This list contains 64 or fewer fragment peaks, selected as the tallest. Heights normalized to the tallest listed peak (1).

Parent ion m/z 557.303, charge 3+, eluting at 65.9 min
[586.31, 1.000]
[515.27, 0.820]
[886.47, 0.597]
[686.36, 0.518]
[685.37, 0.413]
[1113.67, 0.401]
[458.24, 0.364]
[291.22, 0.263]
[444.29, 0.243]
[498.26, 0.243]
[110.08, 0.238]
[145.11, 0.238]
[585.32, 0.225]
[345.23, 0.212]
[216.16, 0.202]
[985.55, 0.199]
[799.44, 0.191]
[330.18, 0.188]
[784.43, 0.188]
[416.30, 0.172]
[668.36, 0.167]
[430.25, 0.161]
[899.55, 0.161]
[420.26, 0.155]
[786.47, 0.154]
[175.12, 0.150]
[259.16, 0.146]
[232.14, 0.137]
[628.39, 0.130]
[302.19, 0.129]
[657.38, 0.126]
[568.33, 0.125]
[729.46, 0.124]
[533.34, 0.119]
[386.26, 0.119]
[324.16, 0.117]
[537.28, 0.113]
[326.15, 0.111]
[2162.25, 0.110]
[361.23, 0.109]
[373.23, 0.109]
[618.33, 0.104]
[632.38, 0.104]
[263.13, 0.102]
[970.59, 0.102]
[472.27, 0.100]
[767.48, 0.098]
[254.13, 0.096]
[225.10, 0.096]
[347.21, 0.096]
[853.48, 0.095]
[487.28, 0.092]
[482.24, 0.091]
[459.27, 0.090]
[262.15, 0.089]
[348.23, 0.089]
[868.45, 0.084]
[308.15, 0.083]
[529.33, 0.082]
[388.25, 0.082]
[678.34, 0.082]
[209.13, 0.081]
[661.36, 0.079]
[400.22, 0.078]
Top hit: [iTRAQ4plex]-NAQGAVVSLTSHVSR
Estimated probability: 0.99
Formula: C67[13C]3H120N23[15N]O23 | Calculated monoisotopic mass: 1668.9029 Da | Share of listed intensity explained: 51% | Bonds covered: 12 of 14 | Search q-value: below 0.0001 | Protein match: Copper resistance protein CopC (DN052_09590, A0A2W1KG12) | Protein positions: 70-84 | Protein's organism: Acidithiobacillus ferrooxidans | Order not shown by the fragments: N1-A2, S11-H12
Peak assignments:
y1: 175.12
y2: 262.15
a2: 302.19
int. SHV: 324.16
int. TSH: 326.15
b2: 330.18
y3: 361.23
a3: 430.25
b3: 458.24
b4: 515.27
y5: 585.32
b5: 586.31
a6: 657.38
b6-NH3: 668.36
b6: 685.37
y6: 686.36
b7: 784.43
y7: 799.44
b8-H2O: 853.48
y8-H2O: 868.45
y8: 886.47
y9: 985.55

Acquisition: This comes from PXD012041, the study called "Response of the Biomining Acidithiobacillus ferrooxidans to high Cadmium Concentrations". Biological source: Acidithiobacillus ferrooxidans ATCC 53993. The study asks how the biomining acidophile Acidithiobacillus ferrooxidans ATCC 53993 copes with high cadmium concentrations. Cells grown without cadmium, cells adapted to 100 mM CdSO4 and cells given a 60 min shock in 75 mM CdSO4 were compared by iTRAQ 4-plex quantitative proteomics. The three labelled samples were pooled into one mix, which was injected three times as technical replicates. Sample details: strain: ATCC 53993; material: cells; itraq mix: control (114), adapted to 100 mM CdSO4 (115), 60 min shock in 75 mM CdSO4 (116). For digestion, trypsin was used. Mass spectrometer: TripleTOF 5600.